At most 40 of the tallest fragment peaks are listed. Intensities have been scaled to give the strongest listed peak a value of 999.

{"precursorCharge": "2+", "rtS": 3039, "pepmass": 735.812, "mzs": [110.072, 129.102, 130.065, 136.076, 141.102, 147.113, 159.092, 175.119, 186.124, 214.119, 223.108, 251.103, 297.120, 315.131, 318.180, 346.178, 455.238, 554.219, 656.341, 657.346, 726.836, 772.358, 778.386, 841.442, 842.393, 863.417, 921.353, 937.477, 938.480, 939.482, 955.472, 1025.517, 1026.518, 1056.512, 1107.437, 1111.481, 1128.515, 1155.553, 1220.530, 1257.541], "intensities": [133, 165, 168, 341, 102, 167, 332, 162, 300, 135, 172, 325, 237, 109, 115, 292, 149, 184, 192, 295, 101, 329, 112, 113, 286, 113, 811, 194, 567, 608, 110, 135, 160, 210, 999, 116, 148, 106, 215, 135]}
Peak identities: 147.113 = y1 +K, 318.180 = y3 +GN, 455.238 = y4 +H, 772.358 = y7 +STE, 921.353 = y8 +C(+45.99), 1107.437 = y9 +W, 554.219 = y9(2+), 1220.530 = y10 +I, 251.103 = b2 +YS, 129.102 = y1-H2O, 346.178 = b3-H2O, 223.108 = a2, 110.072 = H immonium, 136.076 = Y immonium, 159.092 = W immonium
ID: YSIWC(+45.99)STEHGNK - very strong
Modified residues: methylthio (MMTS) blocking on C5; Molecular formula: C63H91N17O20S2; Calculated monoisotopic mass: 1469.6068 Da; Explained intensity: 49%; Backbone bonds with an ion: 7 of 11; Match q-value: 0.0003; Measured neutral mass: 1469.609 Da

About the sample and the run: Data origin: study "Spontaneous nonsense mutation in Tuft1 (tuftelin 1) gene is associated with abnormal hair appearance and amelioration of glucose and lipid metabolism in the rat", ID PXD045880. The sample analysed here came from Rattus norvegicus. The study asks how a spontaneous nonsense mutation in the Tuft1 gene, found in the BXH6 recombinant inbred rat strain, affects glucose and lipid metabolism. Liver proteomes of four wild-type and four Tuft1 mutant BXH6 rats were compared by label-free DDA proteomics. Peptides were produced with trypsin as the protease. How were the spectra acquired? On Orbitrap Exploris 480, using HCD.